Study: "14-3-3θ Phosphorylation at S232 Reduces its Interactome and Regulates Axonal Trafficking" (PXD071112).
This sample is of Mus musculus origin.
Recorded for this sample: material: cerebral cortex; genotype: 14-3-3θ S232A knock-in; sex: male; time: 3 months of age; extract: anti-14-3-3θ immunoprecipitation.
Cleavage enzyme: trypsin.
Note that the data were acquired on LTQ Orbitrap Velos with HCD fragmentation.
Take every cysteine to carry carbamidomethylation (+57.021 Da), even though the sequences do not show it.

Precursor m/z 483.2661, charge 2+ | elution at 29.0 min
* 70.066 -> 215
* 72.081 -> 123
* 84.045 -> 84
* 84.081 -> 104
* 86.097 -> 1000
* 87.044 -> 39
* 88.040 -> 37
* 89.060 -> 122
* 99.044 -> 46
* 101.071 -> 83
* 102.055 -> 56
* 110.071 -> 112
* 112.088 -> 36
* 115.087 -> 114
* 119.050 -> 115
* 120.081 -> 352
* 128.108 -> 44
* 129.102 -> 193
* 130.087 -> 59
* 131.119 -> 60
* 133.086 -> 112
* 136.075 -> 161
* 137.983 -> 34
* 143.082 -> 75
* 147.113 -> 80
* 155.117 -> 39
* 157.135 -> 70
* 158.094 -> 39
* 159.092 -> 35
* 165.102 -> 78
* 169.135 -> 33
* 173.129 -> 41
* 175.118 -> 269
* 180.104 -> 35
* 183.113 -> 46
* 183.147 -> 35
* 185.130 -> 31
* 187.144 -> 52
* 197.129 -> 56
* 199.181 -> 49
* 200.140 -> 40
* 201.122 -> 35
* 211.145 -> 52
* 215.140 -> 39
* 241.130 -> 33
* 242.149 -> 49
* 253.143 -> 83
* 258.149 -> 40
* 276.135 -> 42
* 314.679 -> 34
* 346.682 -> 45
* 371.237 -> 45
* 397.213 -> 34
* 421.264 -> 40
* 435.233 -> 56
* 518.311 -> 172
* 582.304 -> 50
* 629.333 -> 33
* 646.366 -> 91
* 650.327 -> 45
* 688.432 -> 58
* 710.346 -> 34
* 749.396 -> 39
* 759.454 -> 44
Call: AALQFLM(ox)R - probable
Calculated monoisotopic mass: 964.5164 Da | Bonds covered: 4 of 7 | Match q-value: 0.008 | Observed mass: 964.518 Da
Interpreted peaks:
86.097	L/I immonium
120.081	F immonium
175.118	y1
518.311	y4-CH4SO
115.087	a2
646.366	y5-CH4SO
84.045	Q-NH3 immonium
101.071	Q immonium
143.082	b2
435.233	y3
582.304	y4
371.237	y3-CH4SO
759.454	y6-CH4SO
158.094	y1-NH3
112.088	R-NH3 immonium